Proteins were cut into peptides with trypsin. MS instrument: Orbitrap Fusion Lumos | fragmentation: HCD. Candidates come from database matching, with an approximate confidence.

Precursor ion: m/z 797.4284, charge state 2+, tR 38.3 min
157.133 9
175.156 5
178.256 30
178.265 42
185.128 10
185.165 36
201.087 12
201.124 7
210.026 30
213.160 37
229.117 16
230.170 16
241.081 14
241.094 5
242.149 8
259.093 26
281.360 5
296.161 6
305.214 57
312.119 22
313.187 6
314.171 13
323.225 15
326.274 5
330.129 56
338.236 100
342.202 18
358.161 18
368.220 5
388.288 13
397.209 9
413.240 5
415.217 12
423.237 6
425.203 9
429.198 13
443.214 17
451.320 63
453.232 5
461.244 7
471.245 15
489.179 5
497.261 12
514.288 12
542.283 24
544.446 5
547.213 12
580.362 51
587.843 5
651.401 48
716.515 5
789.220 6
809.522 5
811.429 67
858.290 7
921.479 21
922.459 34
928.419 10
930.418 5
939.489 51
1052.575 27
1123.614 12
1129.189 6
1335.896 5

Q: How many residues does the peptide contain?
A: Residue count: 11.

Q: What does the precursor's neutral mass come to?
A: 1592.842 Da = 2 × (m/z − 1.00728).

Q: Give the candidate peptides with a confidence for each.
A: LVEEAIQC(cam)AEK(tmtpro), 99%

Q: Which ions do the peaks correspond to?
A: 451.320 [y1]; 580.362 [y2]; 651.401 [y3]; 811.429 [y4]; 939.489 [y5]; 1052.575 [y6]; 1123.614 [y7]; 213.160 [b2]; 342.202 [b3]; 471.245 [b4]; 542.283 [b5]; 921.479 [y5-H2O]; 922.459 [y5-NH3]; 461.244 [y5-H2O++]; 453.232 [b4-H2O]; 185.165 [a2]; 514.288 [a5]; 157.133 [AI-CO internal]; 185.128 [AI internal]; 201.087 [EA internal]; 201.124 [VE-CO internal]; 229.117 [VE internal]; 241.081 [EE-H2O internal]; 242.149 [IQ internal]; 259.093 [EE internal]; 296.161 [EAI-H2O internal]; 312.119 [EEA-H2O internal]; 313.187 [AIQ internal]; 314.171 [EAI internal]; 330.129 [EEA internal]; 358.161 [VEE internal]; 429.198 [VEEA internal]; 443.214 [EEAI internal]; 489.179 [QC(cam)AE internal]; 305.214 [intact tag]